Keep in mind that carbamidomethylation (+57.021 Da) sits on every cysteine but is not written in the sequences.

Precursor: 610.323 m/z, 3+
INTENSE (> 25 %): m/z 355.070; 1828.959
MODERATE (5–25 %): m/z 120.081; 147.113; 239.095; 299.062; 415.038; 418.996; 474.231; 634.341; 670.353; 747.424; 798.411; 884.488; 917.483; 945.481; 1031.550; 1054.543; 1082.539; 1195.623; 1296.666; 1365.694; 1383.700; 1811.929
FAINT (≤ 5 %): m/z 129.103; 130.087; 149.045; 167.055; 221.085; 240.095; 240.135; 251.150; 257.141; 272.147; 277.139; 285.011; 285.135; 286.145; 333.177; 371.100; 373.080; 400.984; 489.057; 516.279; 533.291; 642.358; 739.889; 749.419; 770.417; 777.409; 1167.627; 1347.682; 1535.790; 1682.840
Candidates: {"RSETPVQFHITSLGEK": "99%"}
Chemical formula: C80H129N23O26 | Theoretical neutral mass: 1827.9479 Da | Bonds covered: 12 of 15 | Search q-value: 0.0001 | Source protein: tRNA (guanine(9)-N(1))-methyltransferase (LOC113504605, A0A7E5WR24) | Protein's organism: Trichoplusia ni | Neutral mass: 1827.947 Da | Order not fixed by the main ion series: R1-T4
Annotated peaks: 1828.959 precursor; 945.481 b8; 798.411 b7; 884.488 y8; 1082.539 b9; 747.424 y7; 670.353 b6; 634.341 y6; 474.231 b4; 917.483 a8; 1031.550 y9; 1195.623 b10; 1054.543 a9; 147.113 y1; 1365.694 b12-H2O; 1383.700 b12; 120.081 imm(F); 1296.666 b11; 129.103 y1-H2O; 1682.840 b15; 333.177 y3; 130.087 y1-NH3; 642.358 a6; 533.291 y5; 777.409 b14^2; 286.145 b5^2; 1535.790 b14-H2O; 257.141 internal FH-CO; 770.417 a7; 516.279 y9^2; 251.150 internal HI; 739.889 b13-H2O^2; 277.139 b5-H2O^2; 1167.627 a10; 285.135 internal FH

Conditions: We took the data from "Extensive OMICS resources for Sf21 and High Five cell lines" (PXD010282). The study's record names Spodoptera frugiperda and Trichoplusia ni. Experimental condition: strain: High Five; material: cells; extract: tryptic peptides, high pH reversed-phase prefractionated; method: MaxQuant Andromeda peak list, HCD FTMS. The peptides result from digestion with trypsin. Fragment peaks have been charge-reduced to 1+ wherever their charge could be determined.